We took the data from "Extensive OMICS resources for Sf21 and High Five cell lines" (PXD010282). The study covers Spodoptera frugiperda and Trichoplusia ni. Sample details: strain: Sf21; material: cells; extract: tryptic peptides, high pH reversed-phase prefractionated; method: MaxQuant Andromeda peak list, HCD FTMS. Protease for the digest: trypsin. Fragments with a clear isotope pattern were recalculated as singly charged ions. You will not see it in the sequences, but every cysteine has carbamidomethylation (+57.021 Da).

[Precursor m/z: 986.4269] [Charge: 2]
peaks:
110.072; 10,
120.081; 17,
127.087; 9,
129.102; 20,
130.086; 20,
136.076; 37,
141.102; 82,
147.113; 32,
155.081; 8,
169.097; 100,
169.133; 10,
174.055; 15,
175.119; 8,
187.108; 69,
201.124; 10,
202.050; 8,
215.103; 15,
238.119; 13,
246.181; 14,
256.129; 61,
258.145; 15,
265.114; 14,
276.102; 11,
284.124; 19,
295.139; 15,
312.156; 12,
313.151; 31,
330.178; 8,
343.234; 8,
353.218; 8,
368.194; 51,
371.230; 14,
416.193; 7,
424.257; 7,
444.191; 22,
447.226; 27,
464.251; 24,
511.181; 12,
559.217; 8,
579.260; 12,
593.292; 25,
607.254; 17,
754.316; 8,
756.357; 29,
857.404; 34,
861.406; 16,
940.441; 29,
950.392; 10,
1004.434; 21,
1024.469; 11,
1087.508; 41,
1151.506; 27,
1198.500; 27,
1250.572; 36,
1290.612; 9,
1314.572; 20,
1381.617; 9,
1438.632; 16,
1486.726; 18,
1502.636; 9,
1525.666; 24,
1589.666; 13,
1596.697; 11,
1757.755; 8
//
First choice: DVPASGMYFM[Oxidation]TYEW[Dioxidation]VK, 0.90
Chemical formula: C90H126N18O28S2 | Theoretical neutral mass: 1970.8430 Da | Error: -1.9 ppm | Explained intensity: 62% | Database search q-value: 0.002 | Measured neutral mass: 1970.839 Da
Labelled peaks: immonium F at 120.081 | y1-18 at 129.102 | y1-17 at 130.086 | immonium Y at 136.076 | y1 at 147.113 | a2 at 187.108 | b2 at 215.103 | PAS-18 internal at 238.119 | y2 at 246.181 | PAS internal at 256.129 | SGM internal at 276.102 | b3 at 312.156 | PASG internal at 313.151 | PASGM internal at 444.191 | y3-17 at 447.226 | y3 at 464.251 | YEW[Dioxidation] internal at 511.181 | y4 at 593.292 | PASGMY internal at 607.254 | y5 at 756.357 | y6 at 857.404 | y7-64 at 940.441 | y7 at 1004.434 | y8-64 at 1087.508 | y8 at 1151.506 | b11-18 at 1198.500 | y9-64 at 1250.572 | y9 at 1314.572 | y10-64 at 1381.617 | y11-64 at 1438.632 | y11 at 1502.636 | y12-64 at 1525.666 | y12 at 1589.666 | y13-64 at 1596.697 | y14 at 1757.755